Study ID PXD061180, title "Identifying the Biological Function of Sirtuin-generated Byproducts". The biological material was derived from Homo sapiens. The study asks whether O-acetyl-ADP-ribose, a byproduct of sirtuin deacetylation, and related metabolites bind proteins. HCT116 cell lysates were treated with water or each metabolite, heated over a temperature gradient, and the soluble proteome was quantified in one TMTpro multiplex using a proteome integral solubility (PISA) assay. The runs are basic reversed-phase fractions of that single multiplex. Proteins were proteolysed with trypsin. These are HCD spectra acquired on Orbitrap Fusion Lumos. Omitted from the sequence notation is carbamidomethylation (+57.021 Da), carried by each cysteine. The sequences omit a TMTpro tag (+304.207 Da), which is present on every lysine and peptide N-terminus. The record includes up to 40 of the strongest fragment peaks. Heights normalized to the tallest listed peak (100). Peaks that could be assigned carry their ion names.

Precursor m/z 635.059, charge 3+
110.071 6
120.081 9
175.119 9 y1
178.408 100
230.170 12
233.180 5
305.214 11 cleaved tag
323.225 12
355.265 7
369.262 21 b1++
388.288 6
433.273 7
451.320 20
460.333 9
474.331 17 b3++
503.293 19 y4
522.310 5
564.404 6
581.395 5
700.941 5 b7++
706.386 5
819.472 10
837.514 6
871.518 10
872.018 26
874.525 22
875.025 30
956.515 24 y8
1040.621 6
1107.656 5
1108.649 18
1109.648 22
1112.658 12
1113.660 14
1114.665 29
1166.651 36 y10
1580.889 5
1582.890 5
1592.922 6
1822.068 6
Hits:
- KPIPLQDQTVR [highly likely, 90%]
Modifications: only the fixed ones; Calculated monoisotopic mass: 1902.1548 Da; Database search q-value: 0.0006; Protein: G patch domain-containing protein 1 (GPATCH1, Q9BRR8); Protein's organism: Homo sapiens; Observed mass: 1902.155 Da; Residues whose order the peaks leave open: P2-I3, P4-D7, Q8-V10